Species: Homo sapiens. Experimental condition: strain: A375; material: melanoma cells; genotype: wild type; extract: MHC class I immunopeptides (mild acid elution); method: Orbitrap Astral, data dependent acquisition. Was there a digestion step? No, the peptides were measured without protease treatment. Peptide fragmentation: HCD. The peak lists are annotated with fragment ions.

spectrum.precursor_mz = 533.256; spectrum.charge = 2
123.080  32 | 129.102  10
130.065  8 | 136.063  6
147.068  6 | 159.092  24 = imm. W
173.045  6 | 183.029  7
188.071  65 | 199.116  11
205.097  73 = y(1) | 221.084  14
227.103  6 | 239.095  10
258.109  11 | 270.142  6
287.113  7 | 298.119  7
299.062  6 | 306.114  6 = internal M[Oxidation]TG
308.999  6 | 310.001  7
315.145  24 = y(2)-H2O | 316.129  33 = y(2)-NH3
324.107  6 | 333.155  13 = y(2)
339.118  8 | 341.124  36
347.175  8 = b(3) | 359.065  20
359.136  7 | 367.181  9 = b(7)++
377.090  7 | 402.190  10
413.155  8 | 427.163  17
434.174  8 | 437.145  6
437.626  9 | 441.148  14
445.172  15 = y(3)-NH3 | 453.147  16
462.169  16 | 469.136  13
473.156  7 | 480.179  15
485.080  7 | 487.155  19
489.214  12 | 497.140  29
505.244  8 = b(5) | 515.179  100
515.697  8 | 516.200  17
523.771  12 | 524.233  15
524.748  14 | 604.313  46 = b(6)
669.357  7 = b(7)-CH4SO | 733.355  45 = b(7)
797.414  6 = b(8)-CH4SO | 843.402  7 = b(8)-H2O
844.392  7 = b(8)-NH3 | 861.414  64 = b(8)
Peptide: KAM[Oxidation]TGVEQW
Match confidence: 99%
Could also be: none
Mods: oxidation on M3 | Formula: C46H72N12O15S | Monoisotopic mass: 1064.4961 Da | Explained intensity: 37% | Cleavages seen: 5 of 8 | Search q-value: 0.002 | Species: Homo sapiens | Measured neutral mass: 1064.497 Da | Order not fixed by the main ion series: K1-M3, T4-G5